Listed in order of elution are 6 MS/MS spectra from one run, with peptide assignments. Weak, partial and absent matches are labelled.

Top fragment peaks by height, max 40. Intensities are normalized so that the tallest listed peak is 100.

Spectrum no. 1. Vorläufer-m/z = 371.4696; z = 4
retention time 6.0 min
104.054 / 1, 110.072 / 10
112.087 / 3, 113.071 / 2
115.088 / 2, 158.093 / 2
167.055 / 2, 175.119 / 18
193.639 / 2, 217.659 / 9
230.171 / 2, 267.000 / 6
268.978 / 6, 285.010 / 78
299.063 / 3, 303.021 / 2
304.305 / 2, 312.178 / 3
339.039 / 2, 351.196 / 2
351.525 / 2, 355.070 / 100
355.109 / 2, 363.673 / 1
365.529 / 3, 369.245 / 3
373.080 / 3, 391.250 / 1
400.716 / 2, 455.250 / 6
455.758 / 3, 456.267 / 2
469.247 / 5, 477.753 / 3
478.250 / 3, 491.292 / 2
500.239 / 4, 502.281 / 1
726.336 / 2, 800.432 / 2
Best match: unidentified

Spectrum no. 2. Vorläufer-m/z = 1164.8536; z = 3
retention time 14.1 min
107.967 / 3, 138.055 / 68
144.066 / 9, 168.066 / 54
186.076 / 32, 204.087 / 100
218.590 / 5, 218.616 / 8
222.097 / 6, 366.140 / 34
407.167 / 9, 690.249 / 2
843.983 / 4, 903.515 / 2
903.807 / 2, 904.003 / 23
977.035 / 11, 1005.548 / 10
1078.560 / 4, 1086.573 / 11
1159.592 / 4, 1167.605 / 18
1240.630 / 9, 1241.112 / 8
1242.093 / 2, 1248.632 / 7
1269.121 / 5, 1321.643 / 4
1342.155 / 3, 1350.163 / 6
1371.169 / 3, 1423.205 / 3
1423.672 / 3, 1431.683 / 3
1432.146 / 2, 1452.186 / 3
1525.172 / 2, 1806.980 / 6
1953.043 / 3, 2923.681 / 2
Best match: unknown

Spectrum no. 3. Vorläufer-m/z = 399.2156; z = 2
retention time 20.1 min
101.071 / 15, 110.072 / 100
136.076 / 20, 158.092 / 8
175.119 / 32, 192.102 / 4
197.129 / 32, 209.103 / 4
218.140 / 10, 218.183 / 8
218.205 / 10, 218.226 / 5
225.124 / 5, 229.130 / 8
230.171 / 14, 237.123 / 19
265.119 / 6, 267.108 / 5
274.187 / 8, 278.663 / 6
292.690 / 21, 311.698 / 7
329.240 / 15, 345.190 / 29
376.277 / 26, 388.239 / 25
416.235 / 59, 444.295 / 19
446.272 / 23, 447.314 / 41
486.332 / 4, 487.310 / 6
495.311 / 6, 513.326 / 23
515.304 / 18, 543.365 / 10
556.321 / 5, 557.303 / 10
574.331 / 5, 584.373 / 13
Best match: no peptide assigned

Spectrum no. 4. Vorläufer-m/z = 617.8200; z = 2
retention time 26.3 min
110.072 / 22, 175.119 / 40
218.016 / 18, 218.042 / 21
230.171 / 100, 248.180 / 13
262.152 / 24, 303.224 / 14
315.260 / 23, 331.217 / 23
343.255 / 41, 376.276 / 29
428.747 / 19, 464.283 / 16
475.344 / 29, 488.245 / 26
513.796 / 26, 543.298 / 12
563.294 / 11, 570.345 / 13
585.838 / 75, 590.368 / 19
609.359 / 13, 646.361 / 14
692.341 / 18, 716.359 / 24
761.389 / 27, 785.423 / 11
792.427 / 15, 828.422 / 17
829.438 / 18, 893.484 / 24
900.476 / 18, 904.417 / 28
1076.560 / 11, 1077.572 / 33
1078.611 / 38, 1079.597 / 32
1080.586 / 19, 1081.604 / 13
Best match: (tmt)-TPDEIMSGR - favoured, 80%
Annotated peaks:
110.072 / 22 <n/a>, 175.119 / 40 <y1>
218.016 / 18 <n/a>, 218.042 / 21 <n/a>
230.171 / 100 <tag ion>, 248.180 / 13 <n/a>
262.152 / 24 <n/a>, 303.224 / 14 <a1>
315.260 / 23 <n/a>, 331.217 / 23 <b1>
343.255 / 41 <n/a>, 376.276 / 29 <n/a>
428.747 / 19 <n/a>, 464.283 / 16 <n/a>
475.344 / 29 <n/a>, 488.245 / 26 <n/a>
513.796 / 26 <n/a>, 543.298 / 12 <b3>
563.294 / 11 <y5>, 570.345 / 13 <n/a>
585.838 / 75 <n/a>, 590.368 / 19 <n/a>
609.359 / 13 <n/a>, 646.361 / 14 <n/a>
692.341 / 18 <y6>, 716.359 / 24 <n/a>
761.389 / 27 <n/a>, 785.423 / 11 <b5>
792.427 / 15 <n/a>, 828.422 / 17 <n/a>
829.438 / 18 <n/a>, 893.484 / 24 <n/a>
900.476 / 18 <n/a>, 904.417 / 28 <y8>
1076.560 / 11 <n/a>, 1077.572 / 33 <n/a>
1078.611 / 38 <n/a>, 1079.597 / 32 <n/a>
1080.586 / 19 <n/a>, 1081.604 / 13 <n/a>

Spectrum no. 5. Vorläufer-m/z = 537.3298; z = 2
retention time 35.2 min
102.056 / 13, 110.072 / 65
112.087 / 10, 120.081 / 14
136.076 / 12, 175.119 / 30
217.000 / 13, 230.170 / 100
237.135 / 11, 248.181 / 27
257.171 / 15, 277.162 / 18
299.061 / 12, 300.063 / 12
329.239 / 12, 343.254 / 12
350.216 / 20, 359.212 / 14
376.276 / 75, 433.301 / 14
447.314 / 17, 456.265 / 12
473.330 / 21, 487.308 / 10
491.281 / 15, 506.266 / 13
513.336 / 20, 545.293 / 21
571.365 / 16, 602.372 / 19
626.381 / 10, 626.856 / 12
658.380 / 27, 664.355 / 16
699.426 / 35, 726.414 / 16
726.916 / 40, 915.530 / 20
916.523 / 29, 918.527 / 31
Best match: (tmt)-IEVQSIR - uncertain, 45%; (tmt)-LVESQLR - outside chance, 35%; (tmt)-LEVTVQR - outside chance, 5%
The evidence is split between these peptides.
Annotated peaks (best match):
102.056 / 13 <E immonium>, 110.072 / 65 <n/a>
112.087 / 10 <R-NH3 immonium>, 120.081 / 14 <n/a>
136.076 / 12 <n/a>, 175.119 / 30 <y1>
217.000 / 13 <n/a>, 230.170 / 100 <tag ion>
237.135 / 11 <n/a>, 248.181 / 27 <n/a>
257.171 / 15 <n/a>, 277.162 / 18 <n/a>
299.061 / 12 <n/a>, 300.063 / 12 <n/a>
329.239 / 12 <n/a>, 343.254 / 12 <b1>
350.216 / 20 <n/a>, 359.212 / 14 <n/a>
376.276 / 75 <n/a>, 433.301 / 14 <n/a>
447.314 / 17 <n/a>, 456.265 / 12 <n/a>
473.330 / 21 <n/a>, 487.308 / 10 <n/a>
491.281 / 15 <n/a>, 506.266 / 13 <n/a>
513.336 / 20 <n/a>, 545.293 / 21 <n/a>
571.365 / 16 <b3>, 602.372 / 19 <n/a>
626.381 / 10 <n/a>, 626.856 / 12 <n/a>
658.380 / 27 <n/a>, 664.355 / 16 <n/a>
699.426 / 35 <b4>, 726.414 / 16 <n/a>
726.916 / 40 <n/a>, 915.530 / 20 <n/a>
916.523 / 29 <n/a>, 918.527 / 31 <n/a>

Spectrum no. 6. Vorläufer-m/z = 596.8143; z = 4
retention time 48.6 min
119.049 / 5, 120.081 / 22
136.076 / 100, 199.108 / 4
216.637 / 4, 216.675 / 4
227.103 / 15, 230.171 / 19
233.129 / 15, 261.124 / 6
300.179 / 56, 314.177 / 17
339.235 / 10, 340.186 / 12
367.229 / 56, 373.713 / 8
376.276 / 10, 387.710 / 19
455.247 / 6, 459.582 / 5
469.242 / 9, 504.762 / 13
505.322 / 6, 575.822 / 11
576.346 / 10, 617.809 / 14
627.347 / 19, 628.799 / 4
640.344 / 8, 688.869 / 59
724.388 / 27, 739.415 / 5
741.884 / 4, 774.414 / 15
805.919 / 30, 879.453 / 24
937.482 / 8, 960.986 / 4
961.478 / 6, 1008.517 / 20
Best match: not identified

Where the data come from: Organism of origin: Rattus norvegicus. Adenohypophysis lysed in 8 M urea, reduced, alkylated, trypsin digested, TMT labelled, high-pH reverse-phase fractionated, IMAC phosphopeptide enrichment; EASY-nLC 1200 nanoLC coupled to Q Exactive HF-X, DDA, MaxQuant. Sample conditions: material: adenohypophysis; multiplexed conditions: negative control and GnRH (gonadorelin) treated. Proteins were digested with trypsin. Method used for fragmentation: HCD.